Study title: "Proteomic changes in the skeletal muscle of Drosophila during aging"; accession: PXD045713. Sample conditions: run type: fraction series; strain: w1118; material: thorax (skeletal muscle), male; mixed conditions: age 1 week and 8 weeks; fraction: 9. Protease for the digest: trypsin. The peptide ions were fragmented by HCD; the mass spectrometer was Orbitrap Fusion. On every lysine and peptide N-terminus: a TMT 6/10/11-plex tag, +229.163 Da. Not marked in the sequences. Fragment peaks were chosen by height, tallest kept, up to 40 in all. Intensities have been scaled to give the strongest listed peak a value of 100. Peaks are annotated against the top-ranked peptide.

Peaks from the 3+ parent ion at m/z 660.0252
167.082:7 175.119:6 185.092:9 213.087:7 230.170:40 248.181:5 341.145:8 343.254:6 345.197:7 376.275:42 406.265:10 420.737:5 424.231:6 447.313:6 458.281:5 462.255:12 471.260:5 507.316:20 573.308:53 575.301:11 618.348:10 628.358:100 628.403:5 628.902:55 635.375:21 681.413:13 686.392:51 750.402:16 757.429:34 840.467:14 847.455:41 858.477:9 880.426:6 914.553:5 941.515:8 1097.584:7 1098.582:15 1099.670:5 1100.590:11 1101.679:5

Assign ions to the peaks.
y1 at 376.275, y2 at 507.316, y3 at 635.375, y4 at 750.402, y5 at 847.455, y5^2+ at 424.231, b1 at 345.197, b2 at 458.281, b3 at 573.308, b4 at 686.392, b5 at 757.429, b6 at 858.477, y3-NH3 at 618.348, b6-H2O at 840.467, b7-H2O at 941.515, int PD-CO at 185.092, int PD at 213.087, int PDQ at 341.145, whole tag at 230.170

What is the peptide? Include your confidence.
DIDLATTATPDQMK - very high, 99%

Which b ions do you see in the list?
b1, b2, b3, b4, b5 and b6.